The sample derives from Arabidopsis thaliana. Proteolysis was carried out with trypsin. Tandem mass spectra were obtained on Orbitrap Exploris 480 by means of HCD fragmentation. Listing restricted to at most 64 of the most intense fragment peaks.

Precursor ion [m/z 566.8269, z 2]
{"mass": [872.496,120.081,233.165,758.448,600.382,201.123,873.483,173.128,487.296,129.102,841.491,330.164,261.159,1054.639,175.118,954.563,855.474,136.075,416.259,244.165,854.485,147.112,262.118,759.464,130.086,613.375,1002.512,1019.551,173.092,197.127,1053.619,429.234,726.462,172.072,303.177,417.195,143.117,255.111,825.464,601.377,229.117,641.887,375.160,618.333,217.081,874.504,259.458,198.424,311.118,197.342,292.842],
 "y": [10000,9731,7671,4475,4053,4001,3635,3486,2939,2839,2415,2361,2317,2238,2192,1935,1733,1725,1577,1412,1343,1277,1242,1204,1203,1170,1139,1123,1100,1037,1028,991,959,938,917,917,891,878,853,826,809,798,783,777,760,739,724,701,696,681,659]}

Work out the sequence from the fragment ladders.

Precursor neutral mass is 1131.639 Da (m/z 566.8269, charge state 2+).

In the y series, reading runs from the C-terminus and begins at water plus a proton (19.018):
y1 175.118: +156.100 = R
y(n) 303.177: +128.059 = perhaps Q, or A + G (order unknown)
y(n) 416.259: +113.082 = L/I
y(n) 487.296: +71.037 = A
y(n) 600.382: +113.086 = L/I
y(n) 758.448: +158.066 = perhaps A + S, or G + T (order unknown)
y(n) 872.496: +114.048 = N
y(n) 1019.551: +147.055 = F
Whole peptide (MH+) minus the last y ion: 113.10 = L/I

Reading, N- to C-terminus: LFN<158.066>LAL<128.059>R (unresolved stretches are given as masses). Each L may be isoleucine.

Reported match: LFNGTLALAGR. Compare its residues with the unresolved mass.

158.066 = GT (calculated 158.069)
128.059 = AG (calculated 128.059)
The whole peptide comes to 1131.640 Da, against 1131.639 measured.

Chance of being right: 99%
Interpreted peaks: Imm-F (120.081), internal NG (172.072), y1 (175.118), a2 (233.165), b2 (261.159), internal FN (262.118), y3 (303.177), y4 (416.259), y5 (487.296), y6 (600.382), y8 (758.448), y9-H2O (854.485), y9-NH3 (855.474), y9 (872.496), y10 (1019.551)